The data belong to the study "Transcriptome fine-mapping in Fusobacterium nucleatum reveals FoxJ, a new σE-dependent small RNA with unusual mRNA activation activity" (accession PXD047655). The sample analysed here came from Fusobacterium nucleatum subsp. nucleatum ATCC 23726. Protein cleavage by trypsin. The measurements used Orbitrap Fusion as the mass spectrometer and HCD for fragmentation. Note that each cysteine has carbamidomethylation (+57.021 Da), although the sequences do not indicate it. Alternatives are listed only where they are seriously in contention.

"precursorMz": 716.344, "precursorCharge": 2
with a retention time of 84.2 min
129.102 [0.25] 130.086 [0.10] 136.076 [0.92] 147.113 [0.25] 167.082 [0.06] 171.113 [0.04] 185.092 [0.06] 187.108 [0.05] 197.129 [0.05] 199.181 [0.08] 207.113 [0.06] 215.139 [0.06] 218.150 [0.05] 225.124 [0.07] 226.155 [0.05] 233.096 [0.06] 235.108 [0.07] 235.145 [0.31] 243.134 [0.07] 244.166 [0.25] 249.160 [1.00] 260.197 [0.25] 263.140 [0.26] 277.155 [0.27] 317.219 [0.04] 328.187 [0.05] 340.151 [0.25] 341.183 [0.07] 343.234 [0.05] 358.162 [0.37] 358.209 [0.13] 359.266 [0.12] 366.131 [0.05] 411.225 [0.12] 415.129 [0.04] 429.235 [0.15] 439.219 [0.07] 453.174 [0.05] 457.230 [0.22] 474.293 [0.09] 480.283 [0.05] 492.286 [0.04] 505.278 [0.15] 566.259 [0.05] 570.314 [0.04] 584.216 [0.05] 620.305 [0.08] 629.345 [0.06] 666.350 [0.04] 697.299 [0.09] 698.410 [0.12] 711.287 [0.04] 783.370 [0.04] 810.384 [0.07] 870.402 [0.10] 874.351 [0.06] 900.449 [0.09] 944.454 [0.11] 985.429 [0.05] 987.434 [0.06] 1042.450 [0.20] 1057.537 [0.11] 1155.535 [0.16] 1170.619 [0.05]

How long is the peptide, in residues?
The peptide has 12 residues.

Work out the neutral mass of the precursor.
1430.673 Da, the result of (m/z minus 1.00728) times 2.

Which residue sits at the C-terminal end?
K, that is, lysine.

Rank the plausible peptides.
#1 YILGN[Deamidated]SYDFNPK, high, 99%

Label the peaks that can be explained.
- 249.160: a2+
- 136.076: Y immonium
- 277.155: b2+
- 147.113: y1+
- 244.166: y2+
- 129.102: y1-H2O+
- 1042.450: y9+
- 1155.535: y10+
- 505.278: y4+
- 358.209: y3+
- 870.402: y7+
- 130.086: y1-NH3+
- 620.305: y5+
- 341.183: y3-NH3+
- 985.429: y8+
- 366.131: int. N[Deamidated]SY
- 226.155: y2-H2O+
- 783.370: y6+
- 171.113: int. LG